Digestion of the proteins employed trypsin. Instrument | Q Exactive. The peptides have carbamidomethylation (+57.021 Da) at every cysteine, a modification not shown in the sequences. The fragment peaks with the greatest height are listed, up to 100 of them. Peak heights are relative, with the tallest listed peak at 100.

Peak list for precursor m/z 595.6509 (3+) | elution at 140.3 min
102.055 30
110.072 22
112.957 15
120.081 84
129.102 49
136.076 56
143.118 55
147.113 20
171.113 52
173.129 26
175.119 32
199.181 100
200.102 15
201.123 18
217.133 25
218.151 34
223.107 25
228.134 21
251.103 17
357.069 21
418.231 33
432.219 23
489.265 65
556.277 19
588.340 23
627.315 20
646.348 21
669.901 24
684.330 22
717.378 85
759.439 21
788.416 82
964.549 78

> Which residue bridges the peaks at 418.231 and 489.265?
Delta = 71.034; match: alanine (A) (residue mass 71.037).

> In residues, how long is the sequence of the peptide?
Length: 20 residues.

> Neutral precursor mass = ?
1783.931 Da, calculated as (m/z − 1.00728) × 3.

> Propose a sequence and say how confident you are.
VAGAAADAGLSLAEVAAEAK, probability 99%

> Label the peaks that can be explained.
717.378 (y7), 788.416 (y8), 489.265 (y5), 143.118 (a2), 171.113 (b2), 129.102 (y1-H2O), 218.151 (y2), 418.231 (y4), 102.055 (Imm-E), 588.340 (y6), 684.330 (b9), 228.134 (b3), 147.113 (y1), 627.315 (b8), 556.277 (b7), 201.123 (y2-NH3), 200.102 (AGA internal)

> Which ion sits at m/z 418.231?
Ion: y4. m/z: 418.231. Corresponds to the last 4 residues (AEAK), charge 1+.